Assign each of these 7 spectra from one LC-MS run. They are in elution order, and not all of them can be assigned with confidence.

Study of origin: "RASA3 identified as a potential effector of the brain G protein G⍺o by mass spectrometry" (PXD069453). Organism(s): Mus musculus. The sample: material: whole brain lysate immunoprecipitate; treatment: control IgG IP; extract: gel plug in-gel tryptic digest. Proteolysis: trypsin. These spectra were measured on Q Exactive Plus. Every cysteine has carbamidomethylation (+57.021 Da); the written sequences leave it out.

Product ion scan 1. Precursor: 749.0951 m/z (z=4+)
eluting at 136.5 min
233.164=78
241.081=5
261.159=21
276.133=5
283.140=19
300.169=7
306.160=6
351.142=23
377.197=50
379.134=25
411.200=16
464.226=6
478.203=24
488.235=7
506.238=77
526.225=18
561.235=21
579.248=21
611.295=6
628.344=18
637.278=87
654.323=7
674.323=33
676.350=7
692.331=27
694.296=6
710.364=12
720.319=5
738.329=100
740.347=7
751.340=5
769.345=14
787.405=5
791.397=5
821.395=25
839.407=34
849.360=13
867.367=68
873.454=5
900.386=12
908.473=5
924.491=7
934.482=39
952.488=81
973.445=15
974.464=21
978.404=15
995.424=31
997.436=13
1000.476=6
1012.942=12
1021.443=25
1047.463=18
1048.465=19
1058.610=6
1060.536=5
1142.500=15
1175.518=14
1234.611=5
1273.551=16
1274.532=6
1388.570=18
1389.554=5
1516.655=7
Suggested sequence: FLSN(-17.03)GHVTIPGQQDKDMFQETMEAMR
Confidence: 65%
Identified fragments:
738.329 y6
637.278 y5
952.488 b9
233.164 a2
506.238 y4
867.367 y7
377.197 y3
934.482 b9-18
839.407 b8
995.424 y8
821.395 b8-18
379.134 int(SN(-17.03)GH)
1021.443 y17^2+
261.159 b2
283.140 int(PGQ)
526.225 int(PGQQD)
1388.570 y11
411.200 b8-18^2+
1273.551 y10
978.404 y8-17
1142.500 y9
849.360 y7-18
1012.942 y17-17^2+
924.491 a9
654.323 int(PGQQDK)
1516.655 y12
488.235 y4-18
306.160 y2
276.133 int(FQ)
720.319 y6-18
1234.611 b12

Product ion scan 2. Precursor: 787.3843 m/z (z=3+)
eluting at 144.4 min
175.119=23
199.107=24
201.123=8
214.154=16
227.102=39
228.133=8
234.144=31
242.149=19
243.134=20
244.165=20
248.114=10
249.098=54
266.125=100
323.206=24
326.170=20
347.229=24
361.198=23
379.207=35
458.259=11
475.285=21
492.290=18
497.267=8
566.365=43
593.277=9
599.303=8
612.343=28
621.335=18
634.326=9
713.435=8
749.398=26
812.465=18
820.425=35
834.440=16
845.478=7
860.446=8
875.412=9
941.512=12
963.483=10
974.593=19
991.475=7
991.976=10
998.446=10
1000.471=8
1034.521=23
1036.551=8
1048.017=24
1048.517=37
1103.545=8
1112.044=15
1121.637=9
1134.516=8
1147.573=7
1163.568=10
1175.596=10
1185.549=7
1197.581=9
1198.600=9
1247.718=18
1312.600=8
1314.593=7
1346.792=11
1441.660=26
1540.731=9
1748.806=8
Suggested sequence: HQILEQAVEDYAETVHQLSK with a sodium ion in place of a proton (+21.982 Da) (unlocalised)
Confidence: 90%
Identified fragments:
266.125 b2
249.098 b2-17
1048.517 y18^2+ isotope
379.207 b3
820.425 b7
234.144 y2
612.343 y5
1441.660 y12
749.398 b6
347.229 y3
1048.017 y18^2+
1034.521 y9
361.198 b3-18
475.285 y4
243.134 int(LE)
242.149 int(QI)
621.335 b5
812.465 y7
492.290 b4
214.154 int(QI-28)
1112.044 y19^2+
458.259 y4-17
1163.568 b10
248.114 b2-18
963.483 y8
991.976 y17^2+ isotope
1540.731 y13
1197.581 y10
1103.545 y19-17^2+
1748.806 b15
1312.600 y11
599.303 y10^2+
201.123 int(TV)
991.475 y17^2+

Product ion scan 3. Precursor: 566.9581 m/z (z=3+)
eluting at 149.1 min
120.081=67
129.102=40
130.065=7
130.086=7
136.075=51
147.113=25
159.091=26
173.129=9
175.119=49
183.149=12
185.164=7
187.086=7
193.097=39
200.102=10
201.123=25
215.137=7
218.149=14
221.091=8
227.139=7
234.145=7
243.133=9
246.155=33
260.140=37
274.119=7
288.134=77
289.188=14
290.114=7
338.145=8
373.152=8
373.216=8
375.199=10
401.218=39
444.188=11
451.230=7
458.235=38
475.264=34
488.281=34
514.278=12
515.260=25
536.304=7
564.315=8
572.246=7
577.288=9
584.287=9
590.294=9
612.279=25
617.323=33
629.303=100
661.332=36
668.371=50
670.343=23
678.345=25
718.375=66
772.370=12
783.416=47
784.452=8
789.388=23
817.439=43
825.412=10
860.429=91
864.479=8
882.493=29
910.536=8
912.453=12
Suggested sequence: (+26.02)-NFINNPLAQADWAAK
Confidence: 90%
Precursor error: -0.0 ppm
Identified fragments:
629.303 b5
860.429 y8
288.134 b2
120.081 immonium F
129.102 y1-18
401.218 b3
458.235 y4-17
260.140 a2
661.332 y6
475.264 y4
159.091 immonium W
612.279 b5-17
515.260 b4
147.113 y1
201.123 y2-17
789.388 y7
218.149 y2
289.188 y3
772.370 y7-17
444.188 int(ADWA)
200.102 int(AQ)
584.287 y11-17^2+
590.294 y5
373.152 int(ADW)
130.086 y1-17

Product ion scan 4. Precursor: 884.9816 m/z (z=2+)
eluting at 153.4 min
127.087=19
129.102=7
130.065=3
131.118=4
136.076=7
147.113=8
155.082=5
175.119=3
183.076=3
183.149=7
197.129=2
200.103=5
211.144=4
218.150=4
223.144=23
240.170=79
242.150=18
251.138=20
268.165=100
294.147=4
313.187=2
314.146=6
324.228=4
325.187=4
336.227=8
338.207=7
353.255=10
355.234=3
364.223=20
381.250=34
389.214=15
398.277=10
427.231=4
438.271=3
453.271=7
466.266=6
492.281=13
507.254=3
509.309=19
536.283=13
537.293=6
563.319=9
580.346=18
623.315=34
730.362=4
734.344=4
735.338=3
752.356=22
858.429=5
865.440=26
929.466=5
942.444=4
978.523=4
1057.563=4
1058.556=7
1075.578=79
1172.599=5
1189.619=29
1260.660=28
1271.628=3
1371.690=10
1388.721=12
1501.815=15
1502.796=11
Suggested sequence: (+26.02)-QLLQANPILESFGNAK
Confidence: 85%
Precursor error: -1.9 ppm
Identified fragments:
268.165 b2
1075.578 y10
240.170 a2
381.250 b3
623.315 y6
1189.619 y11
1260.660 y12
865.440 y8
752.356 y7
251.138 b2-17
364.223 b3-17
509.309 b4
127.087 a1
242.150 int(LQ)
580.346 b5
1501.815 y14
389.214 y4
536.283 y5
492.281 b4-17
1388.721 y13
353.255 a3
1371.690 y13-17
563.319 b5-17
147.113 y1
183.149 int(PI-28)
129.102 y1-18
453.271 int(PILE)
1058.556 y10-17
314.146 int(QAN)
200.103 int(QA)
1172.599 y11-17
155.082 b1
978.523 y9
427.231 int(LQAN)
734.344 y7-18
1057.563 y10-18
211.144 int(PI)
324.228 int(PIL)
325.187 int(NPI)
218.150 y2
355.234 int(LLQ)
735.338 y7-17
438.271 int(NPIL)
313.187 int(LQA)

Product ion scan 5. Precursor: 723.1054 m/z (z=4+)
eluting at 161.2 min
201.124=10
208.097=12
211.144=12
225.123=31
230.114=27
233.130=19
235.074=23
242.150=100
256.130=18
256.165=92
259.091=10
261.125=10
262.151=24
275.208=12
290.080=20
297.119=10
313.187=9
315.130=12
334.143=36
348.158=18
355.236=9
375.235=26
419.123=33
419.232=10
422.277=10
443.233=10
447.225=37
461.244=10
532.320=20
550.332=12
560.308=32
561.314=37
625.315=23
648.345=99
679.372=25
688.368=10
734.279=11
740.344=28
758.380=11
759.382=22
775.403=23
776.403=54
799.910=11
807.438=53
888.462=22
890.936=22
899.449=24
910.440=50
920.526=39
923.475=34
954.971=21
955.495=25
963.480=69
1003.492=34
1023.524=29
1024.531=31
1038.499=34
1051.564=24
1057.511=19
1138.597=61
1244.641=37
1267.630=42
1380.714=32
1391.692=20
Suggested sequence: VSM(+15.99)ILQSPAFCEELESMIQEQFKK isolated at M+1
Confidence: 99%
Identified fragments:
1138.597 y9
776.403 b7 isotope
807.438 y6
1267.630 y10
920.526 y7
447.225 b4
561.314 b5 isotope
334.143 b3
419.123 int(CEE)
1380.714 y11
560.308 b5
679.372 y5
1051.564 y8
625.315 y10-18^2+
775.403 b7
759.382 b7-17 isotope
532.320 a5
1057.511 y17^2+
256.130 int(SPA)
348.158 int(SM(+15.99)I)
275.208 y2
550.332 y4
758.380 b7-17
734.279 int(PAFCEE)
419.232 a4
422.277 y3
461.244 int(SM(+15.99)IL)
688.368 b6
355.236 int(ILQ)

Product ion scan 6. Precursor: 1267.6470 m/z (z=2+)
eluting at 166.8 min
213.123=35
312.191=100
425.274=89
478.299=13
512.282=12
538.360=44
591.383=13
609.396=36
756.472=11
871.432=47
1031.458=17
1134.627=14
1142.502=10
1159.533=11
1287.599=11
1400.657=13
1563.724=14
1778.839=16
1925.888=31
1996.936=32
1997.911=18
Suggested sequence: (+42.01)-GLVLIAFSQYLQQCPFDEHVK
Confidence: 90%
Precursor error: +4.7 ppm
Identified fragments:
312.191 b3
425.274 b4
871.432 y7
538.360 b5
609.396 b6
213.123 b2
1996.936 y16
1925.888 y15
1031.458 y8
1778.839 y14
1134.627 b10
1563.724 y12
1400.657 y11
591.383 b6-18
512.282 y4
1287.599 y10
1159.533 y9
756.472 b7
1142.502 y9-17

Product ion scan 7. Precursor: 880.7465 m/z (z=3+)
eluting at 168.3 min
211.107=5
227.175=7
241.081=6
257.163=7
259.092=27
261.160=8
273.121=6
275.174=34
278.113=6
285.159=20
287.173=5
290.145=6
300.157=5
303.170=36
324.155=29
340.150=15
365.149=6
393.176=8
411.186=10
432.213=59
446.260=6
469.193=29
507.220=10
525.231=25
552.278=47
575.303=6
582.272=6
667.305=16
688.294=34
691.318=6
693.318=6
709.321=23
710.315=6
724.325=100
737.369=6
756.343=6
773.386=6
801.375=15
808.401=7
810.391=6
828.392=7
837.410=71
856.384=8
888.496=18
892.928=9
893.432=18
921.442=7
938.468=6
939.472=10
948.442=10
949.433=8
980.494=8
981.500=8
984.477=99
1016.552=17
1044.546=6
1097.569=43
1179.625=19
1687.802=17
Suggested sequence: (+42.01)-LFEYGGFPPESNYLFLGDYVDR
Confidence: 85%
Precursor error: -1.6 ppm
Identified fragments:
724.325 y6
984.477 y8
837.410 y7
432.213 b3
552.278 y4
1097.569 y9
303.170 b2
275.174 a2
688.294 int(PPESNY)
324.155 int(PPE)
525.231 int(PPESN)
709.321 b6
285.159 b2-18
1687.802 y14
667.305 y5
411.186 int(PPES)
892.928 y15^2+
856.384 b7
261.160 int(LF)
828.392 a7
278.113 int(NY)
273.121 y2-17
290.145 y2
365.149 int(SNY)